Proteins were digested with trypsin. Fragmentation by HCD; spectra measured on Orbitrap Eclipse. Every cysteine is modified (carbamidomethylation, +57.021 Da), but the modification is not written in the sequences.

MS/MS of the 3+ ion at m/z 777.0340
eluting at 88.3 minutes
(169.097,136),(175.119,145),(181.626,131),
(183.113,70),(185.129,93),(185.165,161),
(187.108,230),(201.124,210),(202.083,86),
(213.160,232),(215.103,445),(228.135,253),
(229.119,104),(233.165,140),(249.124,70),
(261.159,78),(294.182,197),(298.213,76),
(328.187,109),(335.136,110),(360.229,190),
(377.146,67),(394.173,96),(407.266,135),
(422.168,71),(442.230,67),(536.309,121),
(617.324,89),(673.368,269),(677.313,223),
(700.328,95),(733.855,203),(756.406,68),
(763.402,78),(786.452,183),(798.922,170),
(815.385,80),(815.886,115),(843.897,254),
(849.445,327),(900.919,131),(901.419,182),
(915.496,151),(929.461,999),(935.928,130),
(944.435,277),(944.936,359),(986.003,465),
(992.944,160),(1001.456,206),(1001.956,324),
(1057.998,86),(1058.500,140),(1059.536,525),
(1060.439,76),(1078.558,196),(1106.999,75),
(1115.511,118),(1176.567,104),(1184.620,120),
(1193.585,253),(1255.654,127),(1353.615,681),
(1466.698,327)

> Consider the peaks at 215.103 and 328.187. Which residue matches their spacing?
Observed difference: 113.084. Matching residue: leucine or isoleucine (L/I). Residue mass: 113.084.

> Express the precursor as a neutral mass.
Using (m/z − 1.00728) × 3, the mass is 2328.080 Da.

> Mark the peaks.
y2 +FK 294.182
y3 +L 407.266
y4 +E 536.309
y5 +H 673.368
y6 +L 786.452
y7 +E 915.496
y8 +Y 1078.558
y9 +D 1193.585
y10 +C 1353.615
y10++ 677.313
y11 +I 1466.698
y11++ 733.855
y12++ +Y 815.385
y13++ +G 843.897
y14++ +N 900.919
y15++ +S 944.435
y16++ +N 1001.456
y17++ +L 1057.998
y18++ +D 1115.511
b2 +VD 215.103
b3 +L 328.187
b4 +N 442.230
b7 +SNG 700.328
y9-NH3 1176.567
y15-NH3++ 935.928
y16-NH3++ 992.944
y18-NH3++ 1106.999
a2 187.108
int(DL-CO) 201.124
int(NS) 202.083
int(LN) 228.135
int(DL) 229.119
int(LF-CO) 233.165
int(LF) 261.159
int(NGY) 335.136
int(SNGY) 422.168
y12++ iso1 815.886
y14++ iso1 901.419
y15++ iso1 944.936
y16++ iso1 1001.956
y17++ iso1 1058.500

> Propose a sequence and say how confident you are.
VDLNSNGYICDYELHELFK
Conf.: 99%

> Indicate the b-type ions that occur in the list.
b2, b3, b4 and b7.

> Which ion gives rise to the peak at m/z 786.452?
The m/z 786.452 peak is y6, meaning the last 6 residues (LHELFK), charge 1+.

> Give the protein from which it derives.
Plastin-3 (PLS3, O88818), residues 24 to 42; it is shared, with other genes numbering 2.

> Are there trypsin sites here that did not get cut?
There are none.